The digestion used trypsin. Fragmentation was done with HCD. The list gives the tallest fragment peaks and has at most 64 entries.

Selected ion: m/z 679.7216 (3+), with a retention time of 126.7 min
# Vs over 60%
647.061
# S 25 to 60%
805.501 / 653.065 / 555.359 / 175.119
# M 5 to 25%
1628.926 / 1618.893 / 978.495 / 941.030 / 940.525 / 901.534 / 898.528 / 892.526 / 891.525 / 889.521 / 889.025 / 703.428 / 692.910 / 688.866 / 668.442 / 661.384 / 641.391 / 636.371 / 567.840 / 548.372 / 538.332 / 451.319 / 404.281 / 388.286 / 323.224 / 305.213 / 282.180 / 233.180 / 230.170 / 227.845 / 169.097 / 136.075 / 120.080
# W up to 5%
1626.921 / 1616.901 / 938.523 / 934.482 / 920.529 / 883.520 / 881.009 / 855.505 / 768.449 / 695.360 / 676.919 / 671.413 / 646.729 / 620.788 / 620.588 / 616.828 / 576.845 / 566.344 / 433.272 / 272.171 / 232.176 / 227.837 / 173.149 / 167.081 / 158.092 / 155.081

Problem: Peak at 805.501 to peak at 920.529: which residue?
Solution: The gap comes to 115.028. The residue that fits is aspartate (D), residue mass 115.027.

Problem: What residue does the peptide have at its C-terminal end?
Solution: The residue is arginine (R).

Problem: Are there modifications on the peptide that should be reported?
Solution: Yes. Modification list: a TMTpro tag on the N-terminus, phosphorylation on S3 and a TMTpro tag on K4.

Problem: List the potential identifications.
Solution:
- (tmtpro)-VNS(ph)K(tmtpro)DHIPALVR (0.99)

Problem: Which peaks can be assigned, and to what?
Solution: 158.092 y1-NH3, 175.119 y1, 282.180 internal-IPA, 305.213 tag ion, 404.281 b1, 538.332 y5-NH3, 555.359 y5, 567.840 b5-H3PO4^2, 616.828 b5^2, 636.371 b6-H3PO4^2, 647.061 prec-H3PO4^3, 668.442 y6, 676.919 y9^2, 692.910 b7-H3PO4^2, 768.449 y11-H3PO4^2, 805.501 y7, 920.529 y8

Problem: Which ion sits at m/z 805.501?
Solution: The signal at m/z 805.501 is annotated y7: the last 7 residues (HIPALVR), charge 1+.

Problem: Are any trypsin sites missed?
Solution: No cut occurred after K4, so the count is 1.